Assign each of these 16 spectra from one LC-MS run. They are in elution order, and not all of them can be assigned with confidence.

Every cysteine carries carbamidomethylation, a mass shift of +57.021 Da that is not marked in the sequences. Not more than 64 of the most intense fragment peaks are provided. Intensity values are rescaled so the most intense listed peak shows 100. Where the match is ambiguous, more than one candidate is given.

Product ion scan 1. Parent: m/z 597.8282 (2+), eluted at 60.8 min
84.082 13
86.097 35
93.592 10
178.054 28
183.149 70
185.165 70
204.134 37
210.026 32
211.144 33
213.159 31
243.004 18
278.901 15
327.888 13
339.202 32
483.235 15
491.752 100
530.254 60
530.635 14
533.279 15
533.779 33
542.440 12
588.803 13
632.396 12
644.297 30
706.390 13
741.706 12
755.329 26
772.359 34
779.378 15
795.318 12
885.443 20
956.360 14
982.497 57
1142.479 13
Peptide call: VLPLQNPNN[Deamidated]GK - 0.98
Molecular formula: C52H87N15O17; Precursor mass error: +1.2 ppm; Bonds covered: 6 of 10
Peak identities:
| m/z | ion |
|---|---|
| 84.08 | imm. K-NH3 |
| 86.10 | imm. L/I |
| 183.15 | internal-LP-CO |
| 185.17 | a2 |
| 204.13 | y2 |
| 211.14 | internal-LP |
| 213.16 | b2 |
| 339.20 | internal-PLQ |
| 483.24 | y9-NH3++ |
| 491.75 | y9++ |
| 530.25 | y5 |
| 644.30 | y6 |
| 755.33 | y7-NH3 |
| 772.36 | y7 |
| 885.44 | y8 |
| 982.50 | y9 |

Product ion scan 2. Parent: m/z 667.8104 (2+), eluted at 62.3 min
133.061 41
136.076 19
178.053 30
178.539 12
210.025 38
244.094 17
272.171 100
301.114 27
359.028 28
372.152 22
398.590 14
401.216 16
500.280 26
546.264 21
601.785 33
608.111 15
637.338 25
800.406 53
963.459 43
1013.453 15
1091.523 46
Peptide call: N[Deamidated]QGAYYHVEPR - 0.80; else NQ[Deamidated]GAYYHVEPR - 0.15
The doubt is over which residue is modified.
Peak identities (first sequence):
| m/z | ion |
|---|---|
| 136.08 | imm. Y |
| 244.09 | b2 |
| 272.17 | y2 |
| 301.11 | b3 |
| 372.15 | b4 |
| 401.22 | y3 |
| 500.28 | y4 |
| 546.26 | y9++ |
| 601.79 | y10-NH3++ |
| 637.34 | y5 |
| 800.41 | y6 |
| 963.46 | y7 |
| 1091.52 | y9 |

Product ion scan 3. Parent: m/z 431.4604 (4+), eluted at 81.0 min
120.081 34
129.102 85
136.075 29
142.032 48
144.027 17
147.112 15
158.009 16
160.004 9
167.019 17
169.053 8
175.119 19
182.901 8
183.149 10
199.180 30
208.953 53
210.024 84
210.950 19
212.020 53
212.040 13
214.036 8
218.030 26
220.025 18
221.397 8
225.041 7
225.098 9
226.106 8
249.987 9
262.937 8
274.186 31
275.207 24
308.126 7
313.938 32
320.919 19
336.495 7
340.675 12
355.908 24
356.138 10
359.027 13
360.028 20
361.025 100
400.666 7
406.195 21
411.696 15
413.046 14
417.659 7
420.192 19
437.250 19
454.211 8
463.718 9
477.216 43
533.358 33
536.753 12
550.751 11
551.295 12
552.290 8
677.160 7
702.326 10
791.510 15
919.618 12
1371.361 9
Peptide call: MLRDADHNFANYVR isolated at M+1 - 0.99
Molecular formula: C74H112N24O22S; Bonds covered: 8 of 13
Peak identities:
| m/z | ion |
|---|---|
| 120.08 | imm. F |
| 136.08 | imm. Y |
| 175.12 | y1 |
| 274.19 | y2 |
| 420.19 | b7++ |
| 437.25 | y3 |
| 477.22 | b8++ |
| 550.75 | b9++ |
| 551.30 | y4 |
| 702.33 | b6 |

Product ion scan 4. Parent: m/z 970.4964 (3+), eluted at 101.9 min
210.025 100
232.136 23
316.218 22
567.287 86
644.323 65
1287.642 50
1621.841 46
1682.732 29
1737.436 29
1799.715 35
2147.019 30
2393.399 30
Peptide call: TQFVPRVGPGGAPIEDPTADQKTQWGR isolated at M+1 - 0.60
Peak identities:
| m/z | ion |
|---|---|
| 232.14 | y2 |
| 644.32 | y11++ |
| 1287.64 | y11 |
| 1621.84 | b16 |

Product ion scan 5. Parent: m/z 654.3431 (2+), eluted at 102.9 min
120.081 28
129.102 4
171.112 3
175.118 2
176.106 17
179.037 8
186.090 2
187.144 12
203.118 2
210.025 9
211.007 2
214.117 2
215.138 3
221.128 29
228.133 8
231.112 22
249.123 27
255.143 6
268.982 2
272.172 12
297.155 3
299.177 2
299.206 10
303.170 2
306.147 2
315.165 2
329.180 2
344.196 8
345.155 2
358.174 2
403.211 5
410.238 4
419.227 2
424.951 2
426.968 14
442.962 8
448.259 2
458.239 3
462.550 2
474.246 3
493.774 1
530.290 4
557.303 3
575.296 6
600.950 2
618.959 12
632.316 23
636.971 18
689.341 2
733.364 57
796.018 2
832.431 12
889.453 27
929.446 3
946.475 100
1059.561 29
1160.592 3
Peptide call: FTIGGVTGTAMPR - 0.99
Molecular formula: C57H94N16O17S; Precursor mass error: +1.0 ppm; Bonds covered: 11 of 12
Peak identities:
| m/z | ion |
|---|---|
| 120.08 | imm. F |
| 171.11 | internal-IG |
| 175.12 | y1 |
| 187.14 | internal-TI-CO |
| 214.12 | internal-GGV |
| 215.14 | internal-TI |
| 221.13 | a2 |
| 228.13 | internal-IGG |
| 231.11 | b2-H2O |
| 249.12 | b2 |
| 255.14 | y2-NH3 |
| 272.17 | y2 |
| 315.17 | internal-GGVT |
| 329.18 | internal-TIGG |
| 344.20 | b3-H2O |
| 403.21 | y3 |
| 419.23 | b4 |
| 458.24 | b5-H2O |
| 474.25 | y4 |
| 530.29 | y11++ |
| 557.30 | b6-H2O |
| 575.30 | y5 |
| 632.32 | y6 |
| 733.36 | y7 |
| 832.43 | y8 |
| 889.45 | y9 |
| 929.45 | y10-NH3 |
| 946.48 | y10 |
| 1059.56 | y11 |

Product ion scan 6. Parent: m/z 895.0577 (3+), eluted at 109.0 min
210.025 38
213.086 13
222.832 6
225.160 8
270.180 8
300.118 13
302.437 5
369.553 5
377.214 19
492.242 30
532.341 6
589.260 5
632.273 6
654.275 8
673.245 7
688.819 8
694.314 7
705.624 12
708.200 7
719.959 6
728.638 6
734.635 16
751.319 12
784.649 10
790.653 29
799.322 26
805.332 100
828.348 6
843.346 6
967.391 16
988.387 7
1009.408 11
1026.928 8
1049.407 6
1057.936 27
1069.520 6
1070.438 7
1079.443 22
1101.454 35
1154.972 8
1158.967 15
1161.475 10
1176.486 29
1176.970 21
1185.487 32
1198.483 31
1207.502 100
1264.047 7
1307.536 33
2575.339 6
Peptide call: GVIPDSPVETTELPNESEGSDDTTR + a calcium ion in place of two protons (+37.947 Da) (site open) - 0.90
Peak identities:
| m/z | ion |
|---|---|
| 213.09 | internal-PD |
| 270.18 | b3 |
| 300.12 | internal-PDS |
| 377.21 | y3 |
| 492.24 | y4 |
| 589.26 | y5-H2O |
| 654.28 | y12++ |
| 694.31 | y6 |
| 751.32 | y7 |
| 805.33 | y22+++ |
| 967.39 | y9 |
| 1009.41 | y18++ |
| 1049.41 | y19-NH3++ |
| 1057.94 | y19++ |
| 1101.45 | y20++ |
| 1158.97 | y21++ |
| 1198.48 | y22-H2O++ |
| 1207.50 | y22++ |
| 1264.05 | y23++ |
| 1307.54 | y12 |

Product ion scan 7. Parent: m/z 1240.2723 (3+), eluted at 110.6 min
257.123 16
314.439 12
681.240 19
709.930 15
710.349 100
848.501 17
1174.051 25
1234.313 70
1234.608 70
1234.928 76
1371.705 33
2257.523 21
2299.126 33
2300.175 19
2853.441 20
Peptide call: QQAVVDRFQIADQQSPLATSDGMGREELAHTYR isolated at M+1 - 0.60
Peak identities:
| m/z | ion |
|---|---|
| 257.12 | b2 |
| 710.35 | y12++ |
| 1174.05 | y21++ |
| 1371.71 | b12 |
| 2299.13 | b21 |

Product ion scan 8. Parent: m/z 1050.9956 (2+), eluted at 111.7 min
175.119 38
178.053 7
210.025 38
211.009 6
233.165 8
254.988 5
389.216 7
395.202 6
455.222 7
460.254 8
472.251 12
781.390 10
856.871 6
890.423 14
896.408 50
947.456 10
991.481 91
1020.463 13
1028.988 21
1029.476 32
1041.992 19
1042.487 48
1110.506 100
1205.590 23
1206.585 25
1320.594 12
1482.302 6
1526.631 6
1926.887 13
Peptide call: FLQAVAEDVDTPAYSPAER with a sodium ion in place of a proton (+21.982 Da) (unlocalised) - 0.40
Peak identities:
| m/z | ion |
|---|---|
| 175.12 | y1 |
| 233.17 | a2 |
| 389.22 | b3 |
| 455.22 | y4-NH3 |
| 460.25 | b4 |
| 472.25 | y4 |
| 781.39 | b7 |
| 890.42 | y8 |
| 896.41 | b8 |
| 991.48 | y9 |
| 1041.99 | p-H2O++ |
| 1042.49 | p-NH3++ |
| 1110.51 | b10 |
| 1205.59 | y11 |
| 1206.59 | y11 iso1 |
| 1320.59 | y12 |
| 1926.89 | b18 |

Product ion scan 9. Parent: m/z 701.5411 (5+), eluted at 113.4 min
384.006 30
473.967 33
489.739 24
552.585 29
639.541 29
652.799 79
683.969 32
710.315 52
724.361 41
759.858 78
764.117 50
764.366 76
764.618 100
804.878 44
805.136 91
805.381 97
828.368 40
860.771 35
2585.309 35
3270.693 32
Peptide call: SSIYCSDLSKVNNAPVLHVN[Deamidated]GDDVEACVRAGR - 0.60
Peak identities:
| m/z | ion |
|---|---|
| 552.59 | y15+++ |
| 652.80 | y12++ |
| 710.32 | y13++ |
| 759.86 | y14++ |
| 828.37 | y15++ |

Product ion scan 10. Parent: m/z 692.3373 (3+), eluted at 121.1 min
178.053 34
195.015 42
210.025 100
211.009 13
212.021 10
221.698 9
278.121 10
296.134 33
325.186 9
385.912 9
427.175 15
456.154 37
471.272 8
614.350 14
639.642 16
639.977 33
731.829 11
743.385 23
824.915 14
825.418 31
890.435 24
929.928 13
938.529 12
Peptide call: TGHMYPADILPLNPEAVAK with a calcium ion in place of two protons (+37.947 Da) (unlocalised) - 0.40
Peak identities:
| m/z | ion |
|---|---|
| 278.12 | b3-H2O |
| 296.13 | b3 |
| 325.19 | internal-PLN |
| 427.18 | b4 |
| 456.15 | b8++ |
| 614.35 | y6 |
| 639.64 | y17+++ |
| 639.98 | y17+++ iso1 |
| 743.39 | y14++ |
| 824.92 | y15++ |
| 890.44 | y16++ |
| 938.53 | y9 |

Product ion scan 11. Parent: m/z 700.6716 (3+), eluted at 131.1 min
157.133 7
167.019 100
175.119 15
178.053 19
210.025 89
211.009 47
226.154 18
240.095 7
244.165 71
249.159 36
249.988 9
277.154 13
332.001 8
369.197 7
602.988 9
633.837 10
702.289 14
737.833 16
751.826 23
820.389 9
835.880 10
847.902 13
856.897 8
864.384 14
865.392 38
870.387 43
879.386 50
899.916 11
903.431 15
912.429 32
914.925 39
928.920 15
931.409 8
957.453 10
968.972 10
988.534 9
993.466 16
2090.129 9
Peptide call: YLEQEIAAFNEGVPASVPK + a calcium ion in place of two protons (+37.947 Da) (site open) - 0.40
Peak identities:
| m/z | ion |
|---|---|
| 226.15 | y2-H2O |
| 244.17 | y2 |
| 249.16 | a2 |
| 277.15 | b2 |
| 847.90 | y16++ |
| 903.43 | y17-H2O++ |
| 912.43 | y17++ |
| 968.97 | y18++ |

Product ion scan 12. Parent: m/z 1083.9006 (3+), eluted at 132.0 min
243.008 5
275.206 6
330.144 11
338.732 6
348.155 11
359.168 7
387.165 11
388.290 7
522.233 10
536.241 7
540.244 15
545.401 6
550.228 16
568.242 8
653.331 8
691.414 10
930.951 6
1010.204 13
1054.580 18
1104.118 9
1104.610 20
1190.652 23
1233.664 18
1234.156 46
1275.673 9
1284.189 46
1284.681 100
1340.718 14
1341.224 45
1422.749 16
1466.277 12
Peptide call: YGPSYITSGDVPLSTFGRAPIVYDATMLKK isolated at M+2 - 0.90
Molecular formula: C149H231N35O44S; Bonds covered: 8 of 29
Peak identities:
| m/z | ion |
|---|---|
| 275.21 | y2 |
| 330.14 | internal-PSY-H2O |
| 348.16 | internal-PSY |
| 387.17 | b4-H2O |
| 388.29 | y3 |
| 540.24 | a5 |
| 550.23 | b5-H2O |
| 568.24 | b5 |
| 691.41 | y6 |
| 1054.58 | y19++ |
| 1104.12 | y20++ |
| 1233.66 | y23++ |
| 1234.16 | y23++ iso1 |
| 1275.67 | y24-NH3++ |
| 1284.19 | y24++ |
| 1284.68 | y24++ iso1 |
| 1340.72 | y25++ |
| 1341.22 | y25++ iso1 |

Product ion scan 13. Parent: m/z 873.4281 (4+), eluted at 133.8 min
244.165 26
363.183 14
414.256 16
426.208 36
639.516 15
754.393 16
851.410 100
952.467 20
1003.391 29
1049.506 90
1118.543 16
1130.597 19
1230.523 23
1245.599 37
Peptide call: WSHWDQYLNPQITQSVKDLTPTPEYVGMR isolated at M+1 - 0.60
Peak identities:
| m/z | ion |
|---|---|
| 363.18 | y3 |
| 426.21 | y7++ |
| 851.41 | y7 |
| 952.47 | y8 |
| 1003.39 | b7 |
| 1049.51 | y9 |
| 1130.60 | y20++ |
| 1230.52 | b9 |

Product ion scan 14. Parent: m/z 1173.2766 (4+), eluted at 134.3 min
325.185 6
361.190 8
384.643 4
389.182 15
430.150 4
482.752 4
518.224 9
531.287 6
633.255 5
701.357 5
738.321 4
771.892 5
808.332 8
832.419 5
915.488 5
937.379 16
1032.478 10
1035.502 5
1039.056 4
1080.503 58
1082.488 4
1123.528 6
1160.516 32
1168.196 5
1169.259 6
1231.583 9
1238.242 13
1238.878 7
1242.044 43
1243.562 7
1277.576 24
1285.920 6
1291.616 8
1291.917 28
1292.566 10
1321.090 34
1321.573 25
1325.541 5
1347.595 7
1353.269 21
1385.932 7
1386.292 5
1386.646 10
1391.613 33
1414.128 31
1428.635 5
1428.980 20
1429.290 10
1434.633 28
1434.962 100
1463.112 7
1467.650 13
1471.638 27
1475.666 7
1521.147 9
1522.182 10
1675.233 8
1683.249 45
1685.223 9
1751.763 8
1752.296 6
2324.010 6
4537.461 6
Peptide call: TGMVEN[Deamidated]GQCPLHPNIVDWSAYCPSCSWRPNMEAIAEEVQR - 0.80; else TGMVENGQCPLHPNIVDWSAYCPSCSWRPNMEAIAEEVQR isolated at M+1 - 0.05
A deamidated peptide is hard to tell from a heavier isotope of the unmodified one.
From protein: Treble clef zinc finger domain-containing protein (C3747_2g119, A0A2V2XL05); Protein positions: 190-229
Peak identities (first sequence):
| m/z | ion |
|---|---|
| 325.19 | internal-PNI |
| 361.19 | a4 |
| 389.18 | b4 |
| 518.22 | b5 |
| 531.29 | y4 |
| 633.26 | b6 |
| 771.89 | y13++ |
| 915.49 | y8 |
| 1080.50 | y18++ |
| 1160.52 | y19++ |
| 1168.20 | y29+++ |
| 1238.24 | y31+++ |
| 1242.04 | y20++ |
| 1277.58 | y21++ |
| 1321.09 | y22++ |
| 1325.54 | b12 |
| 1353.27 | y34+++ |
| 1386.65 | y12 |
| 1391.61 | y35+++ |
| 1414.13 | y23++ |
| 1434.63 | y36+++ |
| 1434.96 | y36+++ iso1 |
| 1463.11 | y24-NH3++ |
| 1467.65 | y37+++ |
| 1471.64 | y24++ |
| 1521.15 | y25++ |
| 1683.25 | y28++ |
| 1751.76 | y29++ |

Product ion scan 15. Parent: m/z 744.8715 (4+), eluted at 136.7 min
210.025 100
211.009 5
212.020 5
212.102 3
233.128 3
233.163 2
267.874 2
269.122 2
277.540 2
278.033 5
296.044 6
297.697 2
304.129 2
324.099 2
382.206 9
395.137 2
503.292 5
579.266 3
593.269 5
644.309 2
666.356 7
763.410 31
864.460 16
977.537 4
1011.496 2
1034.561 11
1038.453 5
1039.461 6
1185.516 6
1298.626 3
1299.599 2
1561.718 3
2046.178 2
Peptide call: YCALKDASEFIFDGPNLGITPYGGLTR isolated at M+1 - 0.90
Molecular formula: C135H203N33O41S; Bonds covered: 10 of 26
Peak identities:
| m/z | ion |
|---|---|
| 212.10 | internal-PN |
| 269.12 | internal-GPN |
| 324.10 | b2 |
| 382.21 | y7++ |
| 395.14 | b3 |
| 503.29 | y5 |
| 593.27 | b10++ |
| 666.36 | y6 |
| 763.41 | y7 |
| 864.46 | y8 |
| 977.54 | y9 |
| 1034.56 | y10 |
| 1038.45 | b9 |
| 1039.46 | b9 iso1 |
| 1185.52 | b10 |

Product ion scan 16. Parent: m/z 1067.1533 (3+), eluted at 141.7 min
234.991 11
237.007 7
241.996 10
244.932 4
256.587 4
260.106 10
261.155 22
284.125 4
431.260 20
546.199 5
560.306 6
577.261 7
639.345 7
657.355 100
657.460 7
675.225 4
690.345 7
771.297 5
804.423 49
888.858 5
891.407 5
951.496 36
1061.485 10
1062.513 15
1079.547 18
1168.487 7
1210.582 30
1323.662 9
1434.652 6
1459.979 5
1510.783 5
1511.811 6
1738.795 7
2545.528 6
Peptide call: LSFNDINSM[Oxidation]YCVGNDELMQFFPEGLGGK isolated at M+1 - 0.90
Molecular formula: C140H208N34O46S3; Bonds covered: 13 of 27
Peak identities:
| m/z | ion |
|---|---|
| 260.11 | internal-CV |
| 261.16 | y3 |
| 284.13 | internal-PEG |
| 431.26 | y5 |
| 560.31 | y6 |
| 577.26 | b5 |
| 639.35 | y7-H2O |
| 657.36 | y7 |
| 690.35 | b6 |
| 804.42 | y8 |
| 891.41 | b8 |
| 951.50 | y9 |
| 1062.51 | y10-NH3 |
| 1079.55 | y10 |
| 1210.58 | y11 |
| 1323.66 | y12 |
| 1738.80 | y16 |

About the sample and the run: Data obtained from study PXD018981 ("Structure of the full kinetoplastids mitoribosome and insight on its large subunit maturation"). Species listed for the study: Leishmania tarentolae and Trypanosoma cruzi cruzi. The proteins underwent trypsin digestion. What were the spectra measured on? Q Exactive.